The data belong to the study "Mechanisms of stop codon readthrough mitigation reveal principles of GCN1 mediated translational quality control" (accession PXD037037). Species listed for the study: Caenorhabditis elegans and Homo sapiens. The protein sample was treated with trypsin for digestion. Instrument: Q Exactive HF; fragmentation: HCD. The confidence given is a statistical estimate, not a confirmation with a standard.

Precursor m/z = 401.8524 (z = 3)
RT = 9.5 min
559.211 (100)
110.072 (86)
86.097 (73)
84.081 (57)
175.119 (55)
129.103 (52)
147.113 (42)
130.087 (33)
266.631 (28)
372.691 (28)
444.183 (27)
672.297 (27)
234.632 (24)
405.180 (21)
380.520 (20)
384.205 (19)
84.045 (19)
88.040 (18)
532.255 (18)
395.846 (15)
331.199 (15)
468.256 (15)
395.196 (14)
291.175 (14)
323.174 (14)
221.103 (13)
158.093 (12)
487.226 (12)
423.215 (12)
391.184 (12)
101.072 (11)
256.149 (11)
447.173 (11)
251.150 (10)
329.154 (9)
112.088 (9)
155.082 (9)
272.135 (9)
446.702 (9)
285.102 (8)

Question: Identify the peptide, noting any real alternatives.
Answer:
* RDGDDLHM[+15.9949]TK, probability 99%

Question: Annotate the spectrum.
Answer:
147.11	y1
395.20	y3
532.26	y4
266.63	y4++
323.17	y5++
272.14	b2
329.15	b3
444.18	b4
559.21	b5
672.30	b6
405.18	b7++
129.10	y1-H2O
130.09	y1-NH3
331.20	y3-CH4SO
468.26	y4-CH4SO
234.63	y4-CH4SO++
291.18	y5-CH4SO++
380.52	precursor-CH4SO+++
395.85	precursor-H2O+++
251.15	int(LH)
285.10	int(HM[+15.9949])
84.08	Imm-K-NH3
86.10	Imm-L/I
88.04	Imm-D
110.07	Imm-H
112.09	Imm-R-NH3

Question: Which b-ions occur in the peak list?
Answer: b2, b3, b4, b5, b6 and b7.

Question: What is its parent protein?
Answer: DNaJ domain (Prokaryotic heat shock protein) (dnj-19, O16303, Caenorhabditis elegans), residues 289 to 298.